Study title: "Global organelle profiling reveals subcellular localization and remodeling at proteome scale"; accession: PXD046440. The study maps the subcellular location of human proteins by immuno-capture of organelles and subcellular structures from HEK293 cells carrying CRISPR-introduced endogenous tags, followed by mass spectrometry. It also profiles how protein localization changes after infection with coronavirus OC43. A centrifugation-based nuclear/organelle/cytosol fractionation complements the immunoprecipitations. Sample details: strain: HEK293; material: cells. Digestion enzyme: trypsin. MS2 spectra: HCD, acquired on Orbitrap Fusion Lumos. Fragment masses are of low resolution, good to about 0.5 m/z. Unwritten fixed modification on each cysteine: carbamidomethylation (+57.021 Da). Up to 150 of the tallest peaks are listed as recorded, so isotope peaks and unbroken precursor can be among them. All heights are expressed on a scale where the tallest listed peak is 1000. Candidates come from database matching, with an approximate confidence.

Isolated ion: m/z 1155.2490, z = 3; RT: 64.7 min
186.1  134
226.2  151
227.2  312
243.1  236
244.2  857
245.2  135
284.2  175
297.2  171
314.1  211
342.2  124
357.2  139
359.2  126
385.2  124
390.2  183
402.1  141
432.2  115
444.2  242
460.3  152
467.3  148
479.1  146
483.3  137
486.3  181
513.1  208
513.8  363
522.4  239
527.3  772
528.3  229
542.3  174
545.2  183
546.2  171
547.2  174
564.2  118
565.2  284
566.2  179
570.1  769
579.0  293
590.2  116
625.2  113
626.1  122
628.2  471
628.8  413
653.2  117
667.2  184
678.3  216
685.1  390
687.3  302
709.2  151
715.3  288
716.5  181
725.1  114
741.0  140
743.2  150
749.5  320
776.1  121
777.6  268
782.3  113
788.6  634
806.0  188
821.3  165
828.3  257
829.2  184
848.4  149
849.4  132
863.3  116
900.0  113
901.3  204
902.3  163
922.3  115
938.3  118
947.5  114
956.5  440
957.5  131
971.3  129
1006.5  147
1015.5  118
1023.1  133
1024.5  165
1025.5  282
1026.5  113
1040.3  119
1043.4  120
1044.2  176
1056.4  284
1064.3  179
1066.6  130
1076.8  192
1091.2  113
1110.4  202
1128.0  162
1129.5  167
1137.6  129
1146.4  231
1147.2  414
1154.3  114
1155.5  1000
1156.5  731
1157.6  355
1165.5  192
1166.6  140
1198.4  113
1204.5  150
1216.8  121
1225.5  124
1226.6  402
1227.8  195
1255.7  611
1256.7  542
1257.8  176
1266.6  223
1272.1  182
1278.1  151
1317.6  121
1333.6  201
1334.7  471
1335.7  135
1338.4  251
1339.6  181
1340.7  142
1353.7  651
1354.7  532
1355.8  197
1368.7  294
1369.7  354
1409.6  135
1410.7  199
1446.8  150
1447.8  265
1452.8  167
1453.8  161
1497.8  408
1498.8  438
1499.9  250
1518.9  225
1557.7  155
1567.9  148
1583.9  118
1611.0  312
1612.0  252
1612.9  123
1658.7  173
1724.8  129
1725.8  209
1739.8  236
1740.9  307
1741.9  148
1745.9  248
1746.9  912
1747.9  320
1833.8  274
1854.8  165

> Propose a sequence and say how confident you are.
1) RITDNDIQSLVLEIEGTNVSTTYITCPADPK (99%)

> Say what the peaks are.
b3 2+ (186.1) | y2-H2O (226.2) | y2-NH3 (227.2) | y2 (244.2) | y3-NH3 (342.2) | y3 (359.2) | b4 (486.3) | b9 2+ (522.4) | y5 (527.3) | y5 M+1 (528.3) | b10 2+ (579.0) | b12 2+ (685.1) | y6 (687.3) | b6 (715.3) | b13 2+ (749.5) | b14 2+ (806.0) | b8 (956.5) | b8 M+1 (957.5) | b18 2+ (1006.5) | a9 (1015.5) | b9-H2O (1025.5) | b19 2+ (1056.4) | y10 (1165.5) | y10 M+1 (1166.6) | b11 (1255.7) | b11 M+1 (1256.7) | y11 (1266.6) | y12 (1353.7) | y12 M+1 (1354.7) | b12 (1368.7) | y13 (1452.8) | y13 M+1 (1453.8) | b13 (1497.8) | b13 M+1 (1498.8) | b29 2+ or b14 (1611.0) | y16 (1724.8) | b15 (1739.8) | b15 M+1 (1740.9)

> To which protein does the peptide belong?
Cilia- and flagella-associated protein 20 (CFAP20, Q9Y6A4, Homo sapiens), residues 36 to 66.

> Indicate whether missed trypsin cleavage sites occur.
The missed-cleavage count is 1, with no cut after R1.

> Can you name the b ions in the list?
b3, b4, b6, b8, b9, b10, b11, b12, b13, b14, b15, b18 and b19.

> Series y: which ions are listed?
y2, y3, y5, y6, y10, y11, y12, y13 and y16.